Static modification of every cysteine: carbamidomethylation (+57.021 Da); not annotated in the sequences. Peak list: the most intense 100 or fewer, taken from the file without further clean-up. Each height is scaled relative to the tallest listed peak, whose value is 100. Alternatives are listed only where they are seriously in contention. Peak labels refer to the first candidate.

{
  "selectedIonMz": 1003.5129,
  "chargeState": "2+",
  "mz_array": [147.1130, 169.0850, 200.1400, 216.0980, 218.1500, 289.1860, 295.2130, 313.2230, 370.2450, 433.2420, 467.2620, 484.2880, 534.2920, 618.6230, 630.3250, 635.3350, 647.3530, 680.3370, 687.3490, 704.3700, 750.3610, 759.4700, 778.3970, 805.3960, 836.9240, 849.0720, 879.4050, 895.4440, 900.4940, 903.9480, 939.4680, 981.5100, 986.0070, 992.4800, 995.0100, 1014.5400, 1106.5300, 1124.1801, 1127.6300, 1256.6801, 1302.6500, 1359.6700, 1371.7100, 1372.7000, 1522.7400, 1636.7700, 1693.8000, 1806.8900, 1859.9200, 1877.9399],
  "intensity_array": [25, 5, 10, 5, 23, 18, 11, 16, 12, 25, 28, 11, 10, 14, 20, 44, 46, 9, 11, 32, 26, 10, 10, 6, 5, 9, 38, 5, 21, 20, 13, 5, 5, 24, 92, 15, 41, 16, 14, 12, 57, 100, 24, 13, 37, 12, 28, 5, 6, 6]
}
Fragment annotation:
* 1359.6700 = y14
* 995.0100 = prec-NH3 2+
* 1302.6500 = y13
* 647.3530 = b6
* 635.3350 = y7
* 1106.5300 = y11
* 879.4050 = y9
* 1522.7400 = y15
* 704.3700 = b7
* 1693.8000 = y17
* 467.2620 = b5-NH3
* 750.3610 = y8
* 433.2420 = y5
* 147.1130 = y1
* 1371.7100 = b13
* 992.4800 = y10
* 218.1500 = y2
* 900.4940 = b9
* 903.9480 = y18 2+
* 630.3250 = b6-NH3
* 289.1860 = y3
* 313.2230 = b3
* 1014.5400 = b10
* 1127.6300 = b11
* 939.4680 = y19 2+
* 1256.6801 = b12
* 370.2450 = b4
* 1636.7700 = y16
* 484.2880 = b5
* 295.2130 = b3-H2O
* 687.3490 = b7-NH3
* 200.1400 = b2
* 778.3970 = b15-H2O 2+
* 534.2920 = y6
* 680.3370 = y14 2+
* 1877.9399 = y19
* 1859.9200 = b19
* 1806.8900 = y18
* 216.0980 = int. GSA
* 895.4440 = y18-NH3 2+
Proposed sequence: KALGNYGPVNIEDTTGSAAK 0.99
Chemical formula: C86H140N24O31
Monoisotopic mass: 2005.0116 Da
Precursor mass error: -0.2 ppm
Share of listed intensity explained: 92%
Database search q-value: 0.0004

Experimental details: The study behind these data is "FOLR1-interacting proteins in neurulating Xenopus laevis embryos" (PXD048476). Species: Xenopus laevis. Proteolysis was carried out with trypsin. Instrument = Q Exactive.